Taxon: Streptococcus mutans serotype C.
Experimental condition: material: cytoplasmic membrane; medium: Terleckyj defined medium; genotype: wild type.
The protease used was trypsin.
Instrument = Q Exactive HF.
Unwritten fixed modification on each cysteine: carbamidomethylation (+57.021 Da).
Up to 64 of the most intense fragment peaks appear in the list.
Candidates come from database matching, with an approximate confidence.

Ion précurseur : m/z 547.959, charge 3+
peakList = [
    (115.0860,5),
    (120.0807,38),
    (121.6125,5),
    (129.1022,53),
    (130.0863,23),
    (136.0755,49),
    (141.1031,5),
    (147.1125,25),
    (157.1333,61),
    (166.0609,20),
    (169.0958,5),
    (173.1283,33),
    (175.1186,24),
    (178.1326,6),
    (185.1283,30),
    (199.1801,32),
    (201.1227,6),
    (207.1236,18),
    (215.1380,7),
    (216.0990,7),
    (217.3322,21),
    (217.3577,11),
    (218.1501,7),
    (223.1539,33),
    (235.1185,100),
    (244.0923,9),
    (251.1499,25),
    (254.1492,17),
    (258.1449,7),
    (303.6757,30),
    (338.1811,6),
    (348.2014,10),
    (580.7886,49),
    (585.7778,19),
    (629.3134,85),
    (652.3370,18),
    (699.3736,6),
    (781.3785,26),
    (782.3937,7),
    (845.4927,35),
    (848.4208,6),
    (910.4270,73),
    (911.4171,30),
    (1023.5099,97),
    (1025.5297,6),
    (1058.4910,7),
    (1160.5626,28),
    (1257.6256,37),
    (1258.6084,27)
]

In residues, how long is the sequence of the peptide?
The peptide is 14 residues long.

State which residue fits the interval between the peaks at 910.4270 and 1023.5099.
For a gap of 113.0829, the match is leucine or isoleucine (L/I), with residue mass 113.0841.

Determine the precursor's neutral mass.
M = (m/z − 1.00728) × 3 = 1640.855 Da.

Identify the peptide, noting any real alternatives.
  LASIPHLEESQVYR - 0.99

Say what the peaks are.
- 175.12: y1
- 338.18: y2
- 652.34: y5
- 781.38: y6
- 910.43: y7
- 1023.51: y8
- 1160.56: y9
- 580.79: y9²⁺
- 1257.63: y10
- 629.31: y10²⁺
- 185.13: b2
- 254.15: b3-H2O
- 157.13: a2
- 173.13: int. SI-CO
- 201.12: int. SI
- 207.12: int. PH-CO
- 216.10: int. SQ
- 223.15: int. HL-CO
- 235.12: int. PH
- 251.15: int. HL
- 348.20: int. IPH
- 136.08: Y immonium